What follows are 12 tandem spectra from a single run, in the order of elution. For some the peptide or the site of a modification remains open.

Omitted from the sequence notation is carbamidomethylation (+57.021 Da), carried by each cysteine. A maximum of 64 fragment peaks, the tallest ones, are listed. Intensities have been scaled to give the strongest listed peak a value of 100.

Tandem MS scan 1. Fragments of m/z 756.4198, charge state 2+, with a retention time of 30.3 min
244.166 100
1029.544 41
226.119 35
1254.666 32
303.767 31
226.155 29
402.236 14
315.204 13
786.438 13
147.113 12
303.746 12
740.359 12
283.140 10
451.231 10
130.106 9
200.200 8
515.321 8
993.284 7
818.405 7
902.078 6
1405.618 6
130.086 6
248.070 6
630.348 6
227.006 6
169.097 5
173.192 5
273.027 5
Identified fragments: y1+ (147.113), y2+ (244.166), y3+ (315.204), y4+ (402.236), y5+ (515.321), y6+ (630.348), y8+ (786.438), y13+ (1254.666), y1-NH3+ (130.086), y2-H2O+ (226.155), int. AP (169.097), int. PQ (226.119), int. PQG (283.140)
First choice: GAKPQGSVGVDISAPK picked at isotope +1
Confidence: very strong, 99%
Formula: C65H111N19O22
Monoisotopic mass: 1509.8151 Da
Species: Equus caballus

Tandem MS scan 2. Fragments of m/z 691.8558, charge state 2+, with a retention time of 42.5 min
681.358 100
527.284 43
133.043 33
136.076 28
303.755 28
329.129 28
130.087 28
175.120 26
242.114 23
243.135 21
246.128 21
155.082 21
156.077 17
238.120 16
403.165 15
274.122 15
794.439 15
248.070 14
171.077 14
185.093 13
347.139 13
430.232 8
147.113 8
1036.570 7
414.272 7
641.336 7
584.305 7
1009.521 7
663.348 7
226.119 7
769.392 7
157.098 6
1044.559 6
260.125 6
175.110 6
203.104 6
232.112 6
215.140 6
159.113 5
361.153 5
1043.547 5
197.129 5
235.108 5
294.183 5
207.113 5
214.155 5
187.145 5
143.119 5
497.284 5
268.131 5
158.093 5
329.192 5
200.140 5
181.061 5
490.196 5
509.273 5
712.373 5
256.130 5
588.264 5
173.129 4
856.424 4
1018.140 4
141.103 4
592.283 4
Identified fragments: y1+ (147.113), y4+ (430.232), y5+ (527.284), y6+ (584.305), y7+ (681.358), y8+ (794.439), y10+ (1036.570), b3+ (347.139), b8+ (856.424), y1-NH3+ (130.087), y2-NH3+ (243.135), b3-H2O+ (329.129), a2+ (159.113), int. GPP(+15.99) (268.131), int. SCL (361.153), int. CLE (403.165), int. SCLE (490.196), C(cam) immonium (133.043)
First choice: VSCLEIPGPP(+15.99)GP(+15.99)K
Confidence: moderate, 70%

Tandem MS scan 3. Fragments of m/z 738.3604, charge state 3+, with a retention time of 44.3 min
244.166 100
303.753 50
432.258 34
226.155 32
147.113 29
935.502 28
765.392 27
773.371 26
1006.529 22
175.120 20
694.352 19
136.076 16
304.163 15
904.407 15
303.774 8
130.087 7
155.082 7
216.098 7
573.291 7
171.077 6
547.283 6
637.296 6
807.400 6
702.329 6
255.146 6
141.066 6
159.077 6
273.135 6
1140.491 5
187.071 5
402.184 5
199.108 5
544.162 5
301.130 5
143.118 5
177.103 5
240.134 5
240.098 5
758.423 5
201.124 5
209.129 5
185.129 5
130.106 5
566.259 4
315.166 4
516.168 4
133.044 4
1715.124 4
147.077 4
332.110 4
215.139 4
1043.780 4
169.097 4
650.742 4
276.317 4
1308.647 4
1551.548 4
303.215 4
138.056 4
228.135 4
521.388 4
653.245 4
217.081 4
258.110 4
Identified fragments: y1+ (147.113), y2+ (303.215), y3+ (432.258), y4+ (547.283), y5+ (694.352), y6+ (765.392), y8+ (935.502), y9+ (1006.529), y12+ (1308.647), b5+ (573.291), b6+ (702.329), b7+ (773.371), b8+ (904.407), y1-NH3+ (130.087), int. TDD (332.110)
First choice: KTDDIEAMSSQAGLAFDERK picked at isotope +1
Confidence: very strong, 99%
Formula: C92H150N26O35S
Monoisotopic mass: 2211.0478 Da
Species: Equus caballus

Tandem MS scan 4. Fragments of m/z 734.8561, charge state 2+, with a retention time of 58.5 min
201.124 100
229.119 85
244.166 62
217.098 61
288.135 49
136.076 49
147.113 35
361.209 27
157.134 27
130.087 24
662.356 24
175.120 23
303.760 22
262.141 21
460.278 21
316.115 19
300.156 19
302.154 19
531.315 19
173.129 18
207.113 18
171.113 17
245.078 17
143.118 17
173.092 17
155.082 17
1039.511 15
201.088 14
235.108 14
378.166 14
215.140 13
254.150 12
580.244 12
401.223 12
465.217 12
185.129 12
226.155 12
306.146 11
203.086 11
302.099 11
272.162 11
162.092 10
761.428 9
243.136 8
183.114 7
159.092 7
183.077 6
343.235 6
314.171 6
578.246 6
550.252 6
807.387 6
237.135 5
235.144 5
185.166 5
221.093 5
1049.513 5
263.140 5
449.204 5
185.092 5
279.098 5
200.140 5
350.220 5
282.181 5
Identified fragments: y1+ (147.113), y2+ (262.141), y3+ (361.209), y4+ (460.278), y5+ (531.315), y6+ (662.356), y7+ (761.428), y9+ (1039.511), b2+ (229.119), b3+ (300.156), y1-NH3+ (130.087), a2+ (201.124), a3+ (272.162), int. AV-CO (143.118), int. AV (171.113), int. EA-CO (173.092), int. EA-H2O (183.077), int. EA (201.088), int. MA (203.086), int. YV-CO (235.144), int. ED (245.078), int. YV (263.140), int. DY (279.098), int. VMA (302.154), int. VVD (314.171), int. AED (316.115), int. DYV (378.166), int. VMAV (401.223), int. YVMA (465.217), Y immonium (136.076)
First choice: VEAEDYVMAVVDK picked at isotope +1
Confidence: very strong, 99%
Formula: C64H102N14O23S
Monoisotopic mass: 1466.6963 Da
Species: Equus caballus

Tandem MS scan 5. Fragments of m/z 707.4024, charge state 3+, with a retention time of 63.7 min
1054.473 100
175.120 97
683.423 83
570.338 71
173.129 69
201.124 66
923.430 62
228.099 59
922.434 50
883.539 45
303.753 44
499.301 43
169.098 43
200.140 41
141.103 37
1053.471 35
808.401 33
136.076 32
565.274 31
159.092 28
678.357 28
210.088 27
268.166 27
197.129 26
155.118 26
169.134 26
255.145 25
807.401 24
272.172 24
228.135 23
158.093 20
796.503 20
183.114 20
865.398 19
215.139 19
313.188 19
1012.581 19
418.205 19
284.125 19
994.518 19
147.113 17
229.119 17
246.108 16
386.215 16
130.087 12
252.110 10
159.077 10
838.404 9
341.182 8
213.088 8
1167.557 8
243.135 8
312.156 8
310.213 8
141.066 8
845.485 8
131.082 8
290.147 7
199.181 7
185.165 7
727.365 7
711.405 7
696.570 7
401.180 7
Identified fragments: y1+ (175.120), y2+ (272.172), y3+ (386.215), y4+ (499.301), y5+ (570.338), y6+ (683.423), y7+ (796.503), y8+ (883.539), y9+ (1012.581), b2+ (169.098), b3+ (268.166), b7+ (711.405), b10+ (994.518), y1-NH3+ (158.093), y2-NH3+ (255.145), a2+ (141.103), int. DPA (284.125), int. PVL (310.213), int. KDP (341.182)
First choice: APVLSKDPADIESILALNPR picked at isotope +1
Confidence: very strong, 99%
Formula: C94H159N25O30
Monoisotopic mass: 2118.1685 Da
Species: Equus caballus

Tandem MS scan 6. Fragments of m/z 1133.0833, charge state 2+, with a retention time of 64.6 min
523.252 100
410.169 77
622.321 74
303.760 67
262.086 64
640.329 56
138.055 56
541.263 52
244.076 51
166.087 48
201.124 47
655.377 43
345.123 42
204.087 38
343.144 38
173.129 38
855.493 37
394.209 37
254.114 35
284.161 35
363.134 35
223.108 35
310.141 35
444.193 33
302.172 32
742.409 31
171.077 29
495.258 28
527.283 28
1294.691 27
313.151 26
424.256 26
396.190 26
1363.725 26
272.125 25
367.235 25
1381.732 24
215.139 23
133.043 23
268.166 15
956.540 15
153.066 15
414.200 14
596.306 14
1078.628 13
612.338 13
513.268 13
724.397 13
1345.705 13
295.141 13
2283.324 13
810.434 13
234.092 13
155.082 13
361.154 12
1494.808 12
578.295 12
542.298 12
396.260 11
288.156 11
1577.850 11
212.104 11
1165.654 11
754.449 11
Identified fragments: y1+ (166.087), y2+ (223.108), y3+ (310.141), b6+ (541.263), b7+ (640.329), b13+ (1294.691), b14+ (1381.732), b15+ (1494.808), b5-H2O+ (410.169), b6-H2O+ (523.252), b7-H2O+ (622.321), b14-H2O+ (1363.725), b16-H2O+ (1577.850), a6+ (513.268), a7+ (612.338), int. GPG (212.104), int. PGL (268.166), int. TLS-H2O (284.161), int. TVS (288.156), int. PSQ-H2O (295.141), int. TLS (302.172), int. PSQ (313.151), int. CTV-H2O (343.144), int. TCT-H2O (345.123), int. CTV (361.154), int. TCT (363.134), int. PGLV (367.235), int. PSQT (414.200), int. PSQTL (527.283), C(cam) immonium (133.043)
First choice: ESGPGLVKPSQTLSLTCTVSGF
Confidence: strong, 90%
Formula: C98H161N25O34S
Monoisotopic mass: 2264.1358 Da
Mass error: +7.1 ppm
Species: Equus caballus

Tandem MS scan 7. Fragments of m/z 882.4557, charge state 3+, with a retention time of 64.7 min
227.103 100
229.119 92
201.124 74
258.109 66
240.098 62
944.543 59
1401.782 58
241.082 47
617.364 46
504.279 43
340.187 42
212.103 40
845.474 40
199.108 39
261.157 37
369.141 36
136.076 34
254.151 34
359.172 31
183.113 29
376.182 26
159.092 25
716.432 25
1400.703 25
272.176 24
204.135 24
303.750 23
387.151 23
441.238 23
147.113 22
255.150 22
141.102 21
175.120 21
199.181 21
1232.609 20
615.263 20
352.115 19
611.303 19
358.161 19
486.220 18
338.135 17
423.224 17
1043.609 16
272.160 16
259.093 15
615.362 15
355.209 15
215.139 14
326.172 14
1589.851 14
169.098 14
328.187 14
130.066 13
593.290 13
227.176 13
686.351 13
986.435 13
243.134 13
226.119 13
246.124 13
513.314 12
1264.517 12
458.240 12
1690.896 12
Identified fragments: y1+ (147.113), y2+ (204.135), y3+ (261.157), y4+ (376.182), y5+ (504.279), y6+ (617.364), y7+ (716.432), y8+ (845.474), y9+ (944.543), y10+ (1043.609), y13+ (1401.782), y15+ (1589.851), y16+ (1690.896), b2+ (229.119), b3+ (358.161), b4+ (486.220), b5+ (615.263), a2+ (201.124), int. VVE (328.187), int. PEL (340.187), int. PNF (359.172), int. EEQ-H2O (369.141), int. EEQ (387.151), int. PELT (441.238), int. PNFV (458.240), int. PNFVVE (686.351)
First choice: VEEQEPELTSTPNFVVEVIKN(+0.98)GGK picked at isotope +1
Confidence: strong, 85%
Formula: C116H186N28O42
Monoisotopic mass: 2643.3279 Da
Species: Equus caballus

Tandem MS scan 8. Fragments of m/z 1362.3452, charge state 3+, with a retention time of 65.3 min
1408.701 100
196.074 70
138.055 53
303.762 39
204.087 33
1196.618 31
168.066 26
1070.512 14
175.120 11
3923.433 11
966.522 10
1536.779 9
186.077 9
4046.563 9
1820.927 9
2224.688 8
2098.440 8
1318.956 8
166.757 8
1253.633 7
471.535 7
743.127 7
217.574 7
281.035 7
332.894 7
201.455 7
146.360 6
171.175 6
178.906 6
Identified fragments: y1+ (175.120), y8+ (966.522), y10+ (1196.618), y12+ (1408.701), y13+ (1536.779), y16+ (1820.927), b10+ (1070.512)
First choice: DVPGDRTTIDLTQDENQYSIGNLKPDTEYEVSLISR picked at isotope +3
Confidence: weak, 55%

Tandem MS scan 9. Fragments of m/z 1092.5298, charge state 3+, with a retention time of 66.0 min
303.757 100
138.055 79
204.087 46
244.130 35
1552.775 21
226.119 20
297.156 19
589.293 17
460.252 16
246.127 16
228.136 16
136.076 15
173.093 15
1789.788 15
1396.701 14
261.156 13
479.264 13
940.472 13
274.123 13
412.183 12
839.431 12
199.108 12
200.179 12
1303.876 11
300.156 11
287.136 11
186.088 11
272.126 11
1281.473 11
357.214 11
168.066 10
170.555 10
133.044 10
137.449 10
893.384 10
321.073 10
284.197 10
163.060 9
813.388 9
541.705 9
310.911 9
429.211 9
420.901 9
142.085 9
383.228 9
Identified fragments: y2+ (261.156), y4+ (460.252), y5+ (589.293), y7+ (839.431), y8+ (940.472), b3+ (244.130), b5+ (429.211), b3-H2O+ (226.119), b4-H2O+ (297.156), b5-NH3+ (412.183), int. GDV (272.126), int. TAN (287.136), int. AID (300.156), C(cam) immonium (133.044)
First choice: AATANLCIGDVITAIDGENTSNMTHLEAQNK picked at isotope +3
Confidence: weak, 50%
Close rivals: AATANLCIGDVITAIDGEN(+0.98)TSNMTHLEAQNK picked at isotope +2 (very weak, 5%)

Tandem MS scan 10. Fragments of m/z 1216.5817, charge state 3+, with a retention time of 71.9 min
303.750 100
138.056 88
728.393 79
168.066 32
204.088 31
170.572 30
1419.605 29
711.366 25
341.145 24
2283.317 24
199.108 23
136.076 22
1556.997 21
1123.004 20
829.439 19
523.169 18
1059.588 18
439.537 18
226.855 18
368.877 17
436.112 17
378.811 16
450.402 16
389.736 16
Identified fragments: y6+ (728.393), y7+ (829.439), y12+ (1419.605), b7+ (711.366), int. PEN (341.145), int. YDED (523.169), Y immonium (136.076)
First choice: LGPGEEKPWAIGTLLDTDGLYDEDACTPENLQK picked at isotope +2
Confidence: weak, 60%

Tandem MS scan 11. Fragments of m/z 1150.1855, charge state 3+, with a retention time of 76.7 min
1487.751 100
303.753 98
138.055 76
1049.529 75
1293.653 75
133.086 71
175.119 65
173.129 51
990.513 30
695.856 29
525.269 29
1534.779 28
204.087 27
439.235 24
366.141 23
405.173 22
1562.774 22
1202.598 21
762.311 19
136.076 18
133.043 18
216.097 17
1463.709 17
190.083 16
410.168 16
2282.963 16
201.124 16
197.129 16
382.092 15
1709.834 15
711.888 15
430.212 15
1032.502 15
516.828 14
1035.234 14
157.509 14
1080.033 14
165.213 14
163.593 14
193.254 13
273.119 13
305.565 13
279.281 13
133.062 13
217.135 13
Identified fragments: y1+ (175.119), y9+ (1049.529), y9++ (525.269), y11+ (1293.653), y12++ (695.856), y13+ (1487.751), b2+ (201.124), a2+ (173.129), int. CLGV (430.212), int. PPPF (439.235), C(cam) immonium (133.043)
First choice: TVSDCCPDFWDFCLGVPPPFPPVQGCVHR picked at isotope +2
Confidence: strong, 90%
Formula: C154H220N40O43S4
Monoisotopic mass: 3445.5141 Da
Species: Equus caballus

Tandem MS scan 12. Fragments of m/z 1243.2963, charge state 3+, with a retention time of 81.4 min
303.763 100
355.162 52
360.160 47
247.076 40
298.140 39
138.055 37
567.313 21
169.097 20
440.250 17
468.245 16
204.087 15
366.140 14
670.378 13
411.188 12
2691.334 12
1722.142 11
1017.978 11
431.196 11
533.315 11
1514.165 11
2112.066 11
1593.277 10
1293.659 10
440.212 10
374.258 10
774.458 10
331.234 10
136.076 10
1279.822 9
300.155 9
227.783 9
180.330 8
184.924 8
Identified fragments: y3+ (331.234), y5+ (533.315), y7+ (774.458), b2+ (247.076), b3+ (360.160), b4+ (431.196), int. PAE (298.140), int. DLA (300.155), int. PAEG (355.162), int. PPTD (411.188), int. PAEGI (468.245), int. PAEGIV (567.313)
First choice: MDLAPAEGIVPPTDREMAQANVVESLSEIQMALAK picked at isotope +3
Confidence: very weak, 35%
Close rivals: MDLAPAEGIVPPTDREMAQAN(+0.98)VVESLSEIQMALAK picked at isotope +2 (very weak, 20%)

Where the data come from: Species sampled: Equus caballus. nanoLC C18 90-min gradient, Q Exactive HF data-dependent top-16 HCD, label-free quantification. Experimental condition: material: dental pulp of cheek tooth; extract: guanidine hydrochloride extract. Proteolysis: trypsin. What were the spectra measured on? Q Exactive HF.